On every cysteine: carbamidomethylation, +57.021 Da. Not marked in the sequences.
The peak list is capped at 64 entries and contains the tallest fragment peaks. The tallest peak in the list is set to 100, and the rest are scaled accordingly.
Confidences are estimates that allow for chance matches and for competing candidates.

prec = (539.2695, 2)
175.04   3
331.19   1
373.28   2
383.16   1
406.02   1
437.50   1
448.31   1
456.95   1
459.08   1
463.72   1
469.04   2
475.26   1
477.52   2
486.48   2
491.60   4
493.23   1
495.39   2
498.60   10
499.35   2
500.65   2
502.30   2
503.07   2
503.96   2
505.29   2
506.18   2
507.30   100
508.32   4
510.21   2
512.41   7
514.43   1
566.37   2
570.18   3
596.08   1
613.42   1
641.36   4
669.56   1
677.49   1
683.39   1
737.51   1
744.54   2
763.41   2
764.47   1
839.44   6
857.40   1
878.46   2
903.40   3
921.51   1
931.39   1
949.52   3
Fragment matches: 175.04 is y1, 512.41 is b4, 641.36 is b5
Candidate sequences:
- RIIEEM(ox)DR, probability 90%
Mods: oxidation on M6
Formula: C43H76N14O16S
Precursor error: -3.7 ppm
Bonds covered: 3 of 7
Stretches of unproven order: R1-E4, M6-D7

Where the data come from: Species in the dataset: Mus musculus and Rattus norvegicus. The digesting enzyme was trypsin. Fragmentation used: CID. MS2 resolution: low (0.5 m/z tolerance).